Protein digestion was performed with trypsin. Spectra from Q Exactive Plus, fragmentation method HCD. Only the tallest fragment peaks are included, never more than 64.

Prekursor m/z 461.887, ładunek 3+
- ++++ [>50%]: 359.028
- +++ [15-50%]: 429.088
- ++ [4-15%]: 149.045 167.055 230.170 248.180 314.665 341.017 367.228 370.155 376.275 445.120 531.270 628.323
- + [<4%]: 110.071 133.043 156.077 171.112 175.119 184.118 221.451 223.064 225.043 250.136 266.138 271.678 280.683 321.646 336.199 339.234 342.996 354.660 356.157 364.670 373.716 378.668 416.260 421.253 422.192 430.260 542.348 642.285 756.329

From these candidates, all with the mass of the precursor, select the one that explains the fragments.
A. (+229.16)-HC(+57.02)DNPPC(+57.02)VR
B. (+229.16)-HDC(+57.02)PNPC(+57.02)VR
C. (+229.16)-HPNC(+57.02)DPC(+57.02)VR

Candidate A. Count the b and y ions that match: 11 for A, 7 for B and 5 for C.

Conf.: 95%
Peak assignments:
110.071 imm. H
133.043 imm. C(cam)
175.119 y1
184.118 b1 2+
230.170 tag ion
266.138 y4 2+
314.665 y5 2+
321.646 b3 2+
339.234 a1
367.228 b1
370.155 b4-NH3 2+
378.668 b4 2+
531.270 y4
628.323 y5
642.285 b3
756.329 b4